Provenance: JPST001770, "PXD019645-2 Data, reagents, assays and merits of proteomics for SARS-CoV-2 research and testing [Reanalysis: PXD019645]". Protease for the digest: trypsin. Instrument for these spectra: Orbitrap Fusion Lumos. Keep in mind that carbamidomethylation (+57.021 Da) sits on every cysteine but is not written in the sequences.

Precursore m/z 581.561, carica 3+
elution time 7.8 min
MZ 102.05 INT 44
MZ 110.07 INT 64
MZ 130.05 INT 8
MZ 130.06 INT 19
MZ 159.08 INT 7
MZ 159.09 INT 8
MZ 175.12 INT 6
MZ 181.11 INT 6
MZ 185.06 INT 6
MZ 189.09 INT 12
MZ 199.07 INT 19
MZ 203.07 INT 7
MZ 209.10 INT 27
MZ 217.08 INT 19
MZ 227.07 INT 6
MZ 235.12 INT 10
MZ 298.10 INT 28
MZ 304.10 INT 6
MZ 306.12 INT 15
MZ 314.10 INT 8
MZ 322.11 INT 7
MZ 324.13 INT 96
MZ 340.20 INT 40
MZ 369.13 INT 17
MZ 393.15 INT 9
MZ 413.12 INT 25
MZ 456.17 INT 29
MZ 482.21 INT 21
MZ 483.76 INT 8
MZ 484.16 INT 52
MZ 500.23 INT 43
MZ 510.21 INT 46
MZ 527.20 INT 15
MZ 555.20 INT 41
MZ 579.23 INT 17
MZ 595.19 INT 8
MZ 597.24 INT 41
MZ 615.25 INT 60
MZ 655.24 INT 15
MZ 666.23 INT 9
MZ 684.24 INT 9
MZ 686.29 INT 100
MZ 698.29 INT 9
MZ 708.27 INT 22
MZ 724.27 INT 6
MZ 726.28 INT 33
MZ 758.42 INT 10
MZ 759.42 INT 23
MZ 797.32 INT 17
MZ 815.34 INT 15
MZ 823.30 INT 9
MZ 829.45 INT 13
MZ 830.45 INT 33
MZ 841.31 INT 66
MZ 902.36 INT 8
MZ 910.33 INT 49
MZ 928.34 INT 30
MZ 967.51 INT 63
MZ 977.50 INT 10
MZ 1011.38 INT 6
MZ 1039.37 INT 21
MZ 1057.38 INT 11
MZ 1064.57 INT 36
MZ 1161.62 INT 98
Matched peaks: 340.20 = y3 | 500.23 = y4 | 615.25 = y5 | 686.29 = y6 | 815.34 = y7 | 902.36 = y8 | 324.13 = b3 | 510.21 = b4 | 597.24 = b5 | 726.28 = b6 | 841.31 = b7 | 928.34 = b8 | 1057.38 = b9 | 482.21 = y4-H2O | 797.32 = y7-H2O | 306.12 = b3-H2O | 579.23 = b5-H2O | 708.27 = b6-H2O | 823.30 = b7-H2O | 910.33 = b8-H2O | 1039.37 = b9-H2O | 159.08 = a2 | 698.29 = a6 | 181.11 = int(AH-CO) | 185.06 = int(DS-H2O) | 189.09 = int(SE-CO) | 199.07 = int(SE-H2O) | 203.07 = int(DS) | 209.10 = int(AH) | 217.08 = int(SE) | 298.10 = int(CH) | 369.13 = int(CHA) | 413.12 = int(DCH) | 484.16 = int(ADCH) | 102.05 = immonium E | 110.07 = immonium H | 159.09 = immonium W
First choice: DAHWSEDSEADCHAL - high
PTMs: only the fixed ones | Formula: C71H99N21O29S | Bonds covered: 10 of 14 | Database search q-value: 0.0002 | Neutral mass: 1741.661 Da | Stretches of unproven order: D1-H3, H13-L15